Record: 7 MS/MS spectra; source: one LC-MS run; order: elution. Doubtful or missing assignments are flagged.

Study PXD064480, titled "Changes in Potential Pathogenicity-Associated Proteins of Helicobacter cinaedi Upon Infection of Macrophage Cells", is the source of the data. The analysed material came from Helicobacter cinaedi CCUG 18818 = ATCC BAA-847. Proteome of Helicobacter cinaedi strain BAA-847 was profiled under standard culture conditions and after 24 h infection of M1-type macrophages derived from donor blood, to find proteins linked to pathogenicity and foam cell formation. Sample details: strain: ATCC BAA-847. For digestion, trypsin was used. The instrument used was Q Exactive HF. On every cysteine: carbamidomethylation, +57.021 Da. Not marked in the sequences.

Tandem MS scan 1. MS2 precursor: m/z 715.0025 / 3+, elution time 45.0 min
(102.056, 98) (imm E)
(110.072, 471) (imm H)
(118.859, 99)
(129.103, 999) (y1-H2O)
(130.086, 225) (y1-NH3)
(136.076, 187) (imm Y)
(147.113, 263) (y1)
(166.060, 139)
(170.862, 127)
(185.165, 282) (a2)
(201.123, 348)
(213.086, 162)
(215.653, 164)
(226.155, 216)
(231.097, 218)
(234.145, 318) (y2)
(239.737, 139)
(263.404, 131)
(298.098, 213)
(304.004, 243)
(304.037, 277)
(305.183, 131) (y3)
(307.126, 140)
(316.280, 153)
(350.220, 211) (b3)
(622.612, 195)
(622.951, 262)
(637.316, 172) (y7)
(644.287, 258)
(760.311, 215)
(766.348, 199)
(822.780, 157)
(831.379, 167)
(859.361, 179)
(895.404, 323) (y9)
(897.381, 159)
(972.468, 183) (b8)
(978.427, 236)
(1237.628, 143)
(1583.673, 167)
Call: IVHCADYIKM(ox)EESASSASK as its M+1 isotope
Probability: 0.99
Mods: oxidation on M10; Theoretical neutral mass: 2140.9769 Da; Share of listed intensity explained: 43%; Backbone bonds with an ion: 7 of 18; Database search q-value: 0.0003

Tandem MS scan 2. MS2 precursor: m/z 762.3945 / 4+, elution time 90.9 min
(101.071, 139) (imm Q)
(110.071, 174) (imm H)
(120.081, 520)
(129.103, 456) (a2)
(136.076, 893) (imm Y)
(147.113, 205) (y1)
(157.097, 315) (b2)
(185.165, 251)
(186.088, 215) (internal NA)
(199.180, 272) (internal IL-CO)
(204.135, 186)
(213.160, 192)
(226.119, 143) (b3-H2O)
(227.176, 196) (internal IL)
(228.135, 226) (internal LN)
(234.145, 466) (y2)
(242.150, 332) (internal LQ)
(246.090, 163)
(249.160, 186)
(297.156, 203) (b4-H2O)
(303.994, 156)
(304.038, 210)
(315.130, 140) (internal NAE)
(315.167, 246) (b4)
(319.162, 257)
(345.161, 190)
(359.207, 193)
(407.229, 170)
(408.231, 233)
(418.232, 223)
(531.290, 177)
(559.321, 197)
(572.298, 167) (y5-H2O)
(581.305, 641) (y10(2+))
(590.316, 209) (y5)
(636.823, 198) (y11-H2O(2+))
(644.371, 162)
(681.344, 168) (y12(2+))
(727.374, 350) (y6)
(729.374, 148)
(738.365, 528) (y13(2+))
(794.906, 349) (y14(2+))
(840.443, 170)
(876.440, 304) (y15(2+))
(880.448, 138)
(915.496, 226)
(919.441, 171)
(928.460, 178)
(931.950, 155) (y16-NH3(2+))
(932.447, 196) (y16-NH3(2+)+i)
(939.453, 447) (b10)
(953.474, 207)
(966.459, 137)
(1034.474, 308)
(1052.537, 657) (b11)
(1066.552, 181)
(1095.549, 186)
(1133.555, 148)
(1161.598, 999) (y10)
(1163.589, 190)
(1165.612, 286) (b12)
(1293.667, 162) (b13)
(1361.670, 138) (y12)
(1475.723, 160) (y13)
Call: VGSAVATHSEILQYLNAEPSHLHNIESK as its M+2 isotope
Probability: 0.99
Mods: none; Theoretical neutral mass: 3043.5363 Da; Share of listed intensity explained: 64%; Backbone bonds with an ion: 14 of 27; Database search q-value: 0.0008

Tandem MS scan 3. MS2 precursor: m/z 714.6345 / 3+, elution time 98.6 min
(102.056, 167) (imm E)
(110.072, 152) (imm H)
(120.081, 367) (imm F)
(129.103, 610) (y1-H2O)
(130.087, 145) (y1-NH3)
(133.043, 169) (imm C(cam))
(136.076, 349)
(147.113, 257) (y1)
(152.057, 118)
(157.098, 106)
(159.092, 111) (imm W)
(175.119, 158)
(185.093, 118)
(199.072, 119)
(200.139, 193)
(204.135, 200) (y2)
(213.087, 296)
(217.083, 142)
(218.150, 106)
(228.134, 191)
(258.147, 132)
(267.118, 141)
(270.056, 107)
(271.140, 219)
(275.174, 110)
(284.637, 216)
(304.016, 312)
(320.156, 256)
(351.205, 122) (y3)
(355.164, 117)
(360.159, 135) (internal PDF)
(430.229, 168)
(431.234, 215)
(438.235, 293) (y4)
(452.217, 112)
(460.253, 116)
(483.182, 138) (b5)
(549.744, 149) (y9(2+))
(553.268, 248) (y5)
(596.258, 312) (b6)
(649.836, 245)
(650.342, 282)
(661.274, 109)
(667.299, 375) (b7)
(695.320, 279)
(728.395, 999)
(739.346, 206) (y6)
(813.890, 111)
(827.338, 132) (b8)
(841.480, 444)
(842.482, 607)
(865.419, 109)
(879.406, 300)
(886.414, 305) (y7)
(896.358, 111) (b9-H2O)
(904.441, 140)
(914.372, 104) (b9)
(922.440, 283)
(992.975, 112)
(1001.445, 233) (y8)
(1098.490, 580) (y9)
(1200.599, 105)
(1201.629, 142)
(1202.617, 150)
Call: AGHGCIACSEPDFWDSFGK as its M+1 isotope
Probability: 0.99
Mods: only the fixed ones; Theoretical neutral mass: 2139.8779 Da; Share of listed intensity explained: 40%; Backbone bonds with an ion: 14 of 18; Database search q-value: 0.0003

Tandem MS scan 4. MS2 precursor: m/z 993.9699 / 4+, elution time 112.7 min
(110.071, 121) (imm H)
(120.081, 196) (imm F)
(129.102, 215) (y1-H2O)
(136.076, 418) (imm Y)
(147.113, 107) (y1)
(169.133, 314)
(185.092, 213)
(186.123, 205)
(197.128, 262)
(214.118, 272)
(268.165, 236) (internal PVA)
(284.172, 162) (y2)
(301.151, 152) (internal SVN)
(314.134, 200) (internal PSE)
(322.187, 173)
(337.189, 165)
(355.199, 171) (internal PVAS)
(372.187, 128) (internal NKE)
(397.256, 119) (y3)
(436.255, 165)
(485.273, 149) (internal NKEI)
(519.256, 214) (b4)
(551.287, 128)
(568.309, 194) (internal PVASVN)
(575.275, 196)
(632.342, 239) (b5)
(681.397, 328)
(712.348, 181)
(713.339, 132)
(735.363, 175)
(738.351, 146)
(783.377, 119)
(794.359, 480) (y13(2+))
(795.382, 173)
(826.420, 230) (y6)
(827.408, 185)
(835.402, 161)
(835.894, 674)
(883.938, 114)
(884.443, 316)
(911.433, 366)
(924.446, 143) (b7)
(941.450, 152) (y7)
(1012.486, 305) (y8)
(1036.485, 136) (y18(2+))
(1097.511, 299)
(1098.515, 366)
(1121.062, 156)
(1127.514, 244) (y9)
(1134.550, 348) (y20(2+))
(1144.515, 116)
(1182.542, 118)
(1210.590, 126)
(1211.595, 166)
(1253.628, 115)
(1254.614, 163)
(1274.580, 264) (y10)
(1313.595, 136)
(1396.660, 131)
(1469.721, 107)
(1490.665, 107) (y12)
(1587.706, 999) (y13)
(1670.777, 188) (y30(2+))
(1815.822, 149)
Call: FNKEIYEGYGATETTPVASVNLPSEFDADNWELHK as its M+1 isotope
Probability: 0.90
Mods: none; Theoretical neutral mass: 3970.8537 Da; Share of listed intensity explained: 48%; Backbone bonds with an ion: 15 of 34; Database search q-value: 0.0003

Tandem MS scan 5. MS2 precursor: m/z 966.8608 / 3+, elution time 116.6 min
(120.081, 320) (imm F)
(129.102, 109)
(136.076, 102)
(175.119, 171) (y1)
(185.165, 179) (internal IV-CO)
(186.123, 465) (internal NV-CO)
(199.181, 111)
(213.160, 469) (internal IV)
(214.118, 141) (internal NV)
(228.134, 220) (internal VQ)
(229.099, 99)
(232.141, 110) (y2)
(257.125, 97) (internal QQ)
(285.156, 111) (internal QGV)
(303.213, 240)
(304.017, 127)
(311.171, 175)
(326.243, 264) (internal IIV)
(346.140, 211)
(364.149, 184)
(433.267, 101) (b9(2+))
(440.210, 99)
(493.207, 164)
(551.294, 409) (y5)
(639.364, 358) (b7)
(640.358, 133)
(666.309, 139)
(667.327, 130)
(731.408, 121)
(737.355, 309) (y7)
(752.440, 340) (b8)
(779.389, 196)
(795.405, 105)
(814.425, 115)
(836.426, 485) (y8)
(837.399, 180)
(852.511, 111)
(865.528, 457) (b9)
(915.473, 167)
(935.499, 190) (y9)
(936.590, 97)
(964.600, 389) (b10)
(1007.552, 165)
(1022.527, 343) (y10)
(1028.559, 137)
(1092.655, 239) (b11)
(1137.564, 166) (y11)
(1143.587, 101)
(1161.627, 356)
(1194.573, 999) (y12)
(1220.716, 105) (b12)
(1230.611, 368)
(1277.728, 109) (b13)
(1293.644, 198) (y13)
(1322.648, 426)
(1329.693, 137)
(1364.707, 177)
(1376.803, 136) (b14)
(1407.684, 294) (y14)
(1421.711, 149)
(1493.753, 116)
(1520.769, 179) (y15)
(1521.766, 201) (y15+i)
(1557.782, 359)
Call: GRGPVATIIVQQGVLNVGDSVVADTAFGR as its M+2 isotope
Probability: 0.99
Mods: none; Theoretical neutral mass: 2895.5567 Da; Share of listed intensity explained: 60%; Backbone bonds with an ion: 19 of 28; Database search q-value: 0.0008

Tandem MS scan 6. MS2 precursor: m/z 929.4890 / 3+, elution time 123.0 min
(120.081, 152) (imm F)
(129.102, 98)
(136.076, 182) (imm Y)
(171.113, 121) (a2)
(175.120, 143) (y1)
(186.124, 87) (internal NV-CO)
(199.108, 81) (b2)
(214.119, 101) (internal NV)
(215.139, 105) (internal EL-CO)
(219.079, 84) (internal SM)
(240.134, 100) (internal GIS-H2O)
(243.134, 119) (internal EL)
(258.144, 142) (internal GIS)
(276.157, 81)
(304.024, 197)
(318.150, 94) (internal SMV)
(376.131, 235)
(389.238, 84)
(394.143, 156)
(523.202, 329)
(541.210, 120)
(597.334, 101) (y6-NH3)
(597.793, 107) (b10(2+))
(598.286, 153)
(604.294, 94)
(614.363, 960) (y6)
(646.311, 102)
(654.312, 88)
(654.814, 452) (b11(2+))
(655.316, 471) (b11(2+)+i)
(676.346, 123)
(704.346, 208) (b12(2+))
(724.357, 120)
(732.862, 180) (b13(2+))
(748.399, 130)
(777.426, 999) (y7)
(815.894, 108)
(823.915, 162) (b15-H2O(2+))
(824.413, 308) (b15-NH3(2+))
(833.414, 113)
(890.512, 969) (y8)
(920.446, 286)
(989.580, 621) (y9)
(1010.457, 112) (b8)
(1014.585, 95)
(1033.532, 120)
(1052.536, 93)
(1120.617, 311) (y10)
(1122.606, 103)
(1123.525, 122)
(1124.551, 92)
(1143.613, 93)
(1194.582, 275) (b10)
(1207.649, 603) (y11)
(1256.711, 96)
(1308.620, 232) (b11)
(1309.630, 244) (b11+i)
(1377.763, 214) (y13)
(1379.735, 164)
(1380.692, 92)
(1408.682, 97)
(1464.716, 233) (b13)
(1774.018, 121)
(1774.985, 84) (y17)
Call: TPYFTRDELANVGISMVLYPLSAAR as its M+2 isotope
Probability: 0.99
Mods: none; Theoretical neutral mass: 2783.4316 Da; Share of listed intensity explained: 71%; Backbone bonds with an ion: 13 of 24; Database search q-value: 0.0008

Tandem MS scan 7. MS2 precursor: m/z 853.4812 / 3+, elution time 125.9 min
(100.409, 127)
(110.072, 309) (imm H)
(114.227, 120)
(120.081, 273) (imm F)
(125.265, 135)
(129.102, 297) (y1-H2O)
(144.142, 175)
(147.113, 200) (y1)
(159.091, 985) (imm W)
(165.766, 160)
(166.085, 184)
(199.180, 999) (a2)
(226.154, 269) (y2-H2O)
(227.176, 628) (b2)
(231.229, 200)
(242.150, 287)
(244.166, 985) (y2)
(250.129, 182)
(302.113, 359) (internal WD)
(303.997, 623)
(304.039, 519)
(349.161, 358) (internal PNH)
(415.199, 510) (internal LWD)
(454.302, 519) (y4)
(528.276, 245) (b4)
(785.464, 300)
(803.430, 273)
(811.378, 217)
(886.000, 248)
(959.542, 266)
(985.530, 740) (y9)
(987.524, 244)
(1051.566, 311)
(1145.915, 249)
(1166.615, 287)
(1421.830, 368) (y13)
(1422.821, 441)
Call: ILWDLFPNHPLLLPASFEPLPK as its M+1 isotope
Probability: 0.65
Alternative assignments: ILWDLFPN(deam)HPLLLPASFEPLPK (0.25)